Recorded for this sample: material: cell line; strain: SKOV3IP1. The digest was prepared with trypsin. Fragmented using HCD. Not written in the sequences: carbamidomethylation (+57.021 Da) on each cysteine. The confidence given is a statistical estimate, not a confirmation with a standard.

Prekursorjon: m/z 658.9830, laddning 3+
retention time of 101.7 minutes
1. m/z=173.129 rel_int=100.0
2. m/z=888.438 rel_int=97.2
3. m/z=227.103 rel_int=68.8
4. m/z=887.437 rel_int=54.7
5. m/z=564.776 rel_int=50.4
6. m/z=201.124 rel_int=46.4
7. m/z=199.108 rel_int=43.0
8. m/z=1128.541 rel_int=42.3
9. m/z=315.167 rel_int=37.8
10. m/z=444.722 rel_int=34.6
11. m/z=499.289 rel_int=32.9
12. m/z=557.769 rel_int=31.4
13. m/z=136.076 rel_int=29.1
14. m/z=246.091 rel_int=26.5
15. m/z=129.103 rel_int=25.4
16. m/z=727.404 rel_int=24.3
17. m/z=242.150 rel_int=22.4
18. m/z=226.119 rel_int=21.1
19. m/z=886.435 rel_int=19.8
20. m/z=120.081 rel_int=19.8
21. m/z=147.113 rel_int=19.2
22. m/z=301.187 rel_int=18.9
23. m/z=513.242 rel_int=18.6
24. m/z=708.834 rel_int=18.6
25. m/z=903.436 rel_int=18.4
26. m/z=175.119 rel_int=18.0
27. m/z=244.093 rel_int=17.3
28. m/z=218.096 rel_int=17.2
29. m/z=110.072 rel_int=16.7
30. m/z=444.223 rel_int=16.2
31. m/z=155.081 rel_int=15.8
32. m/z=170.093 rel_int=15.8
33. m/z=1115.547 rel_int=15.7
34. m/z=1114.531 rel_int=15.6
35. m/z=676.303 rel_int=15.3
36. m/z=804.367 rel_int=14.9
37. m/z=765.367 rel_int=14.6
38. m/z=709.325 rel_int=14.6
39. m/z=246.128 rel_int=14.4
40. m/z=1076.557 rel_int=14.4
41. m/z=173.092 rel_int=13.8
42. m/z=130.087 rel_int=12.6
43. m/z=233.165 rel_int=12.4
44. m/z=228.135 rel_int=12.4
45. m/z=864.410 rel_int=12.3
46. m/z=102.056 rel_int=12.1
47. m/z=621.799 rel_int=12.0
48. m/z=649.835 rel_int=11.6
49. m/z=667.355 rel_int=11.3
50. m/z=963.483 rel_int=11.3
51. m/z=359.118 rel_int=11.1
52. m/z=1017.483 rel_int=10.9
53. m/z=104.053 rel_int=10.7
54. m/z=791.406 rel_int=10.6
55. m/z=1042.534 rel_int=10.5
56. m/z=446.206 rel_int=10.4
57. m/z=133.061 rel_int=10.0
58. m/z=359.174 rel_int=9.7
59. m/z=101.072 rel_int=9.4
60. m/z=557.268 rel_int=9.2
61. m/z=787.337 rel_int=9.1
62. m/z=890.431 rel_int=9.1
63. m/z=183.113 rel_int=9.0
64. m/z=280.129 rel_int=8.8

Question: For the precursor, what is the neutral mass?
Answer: With 1.00728 as the proton mass, (m/z − 1.00728) × 3 = 1973.927 Da.

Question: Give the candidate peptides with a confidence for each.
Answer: SLNMISSNPQVQYHNDK
Certainty: 99%

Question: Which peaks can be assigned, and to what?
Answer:
  101.072 immonium Q
  104.053 immonium M
  110.072 immonium H
  129.103 y(1)-H2O
  130.087 y(1)-NH3
  136.076 immonium Y
  147.113 y(1)
  173.129 a(2)
  183.113 b(2)-H2O
  201.124 b(2)
  315.167 b(3)
  359.174 int LNM
  446.206 b(4)
  513.242 y(4)
  564.776 y(9)(2+)
  621.799 y(10)(2+)
  676.303 y(5)
  708.834 y(12)(2+)
  765.367 y(13)(2+)
  787.337 y(6)-NH3
  804.367 y(6)
  903.436 y(7)
  1128.541 y(9)